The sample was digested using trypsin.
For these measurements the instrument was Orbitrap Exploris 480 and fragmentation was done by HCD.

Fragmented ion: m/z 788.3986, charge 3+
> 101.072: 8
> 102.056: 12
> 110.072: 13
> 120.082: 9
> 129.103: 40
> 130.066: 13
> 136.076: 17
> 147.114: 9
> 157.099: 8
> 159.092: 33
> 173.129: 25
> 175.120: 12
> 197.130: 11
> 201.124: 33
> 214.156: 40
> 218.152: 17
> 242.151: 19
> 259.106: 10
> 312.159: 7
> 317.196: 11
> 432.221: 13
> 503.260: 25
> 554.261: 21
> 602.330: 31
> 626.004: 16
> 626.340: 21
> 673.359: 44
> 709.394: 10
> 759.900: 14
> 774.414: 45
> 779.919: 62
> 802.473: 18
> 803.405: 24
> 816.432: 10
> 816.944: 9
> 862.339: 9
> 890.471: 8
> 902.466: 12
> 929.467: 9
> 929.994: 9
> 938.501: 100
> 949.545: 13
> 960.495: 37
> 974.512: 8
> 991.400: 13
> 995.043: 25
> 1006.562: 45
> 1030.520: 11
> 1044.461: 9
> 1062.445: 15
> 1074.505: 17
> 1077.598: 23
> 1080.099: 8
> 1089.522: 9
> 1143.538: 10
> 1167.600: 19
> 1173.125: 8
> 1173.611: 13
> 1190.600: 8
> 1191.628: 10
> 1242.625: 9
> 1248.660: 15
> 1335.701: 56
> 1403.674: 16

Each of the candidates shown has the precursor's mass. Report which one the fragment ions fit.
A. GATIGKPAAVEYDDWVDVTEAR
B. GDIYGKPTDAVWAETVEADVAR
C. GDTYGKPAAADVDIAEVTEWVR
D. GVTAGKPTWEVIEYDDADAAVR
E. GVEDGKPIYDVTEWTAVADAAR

Answer: E
How many b and y ions match? 1 for A, 2 for B, 1 for C, 3 for D and 13 for E.

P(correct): 0.99
Matched peaks: 102.056 = imm. E; 129.103 = a2+; 136.076 = imm. Y; 157.099 = b2+; 159.092 = imm. W; 175.120 = y1+; 317.196 = y3+; 432.221 = y4+; 503.260 = y5+; 602.330 = y6+; 673.359 = y7+; 774.414 = y8+; 960.495 = y9+; 1030.520 = y19-H2O++; 1074.505 = b10+; 1089.522 = y10+; 1190.600 = y11+; 1403.674 = b13+
Likely also present: QISGNAGFEGSIVVAK (2+), giving 147.114 = y1+; 218.152 = y2+; 242.151 = b2+; 802.473 = y8+; 949.545 = y9+; 1006.562 = y10+; 1077.598 = y11+; 1248.660 = y13+; 1335.701 = y14+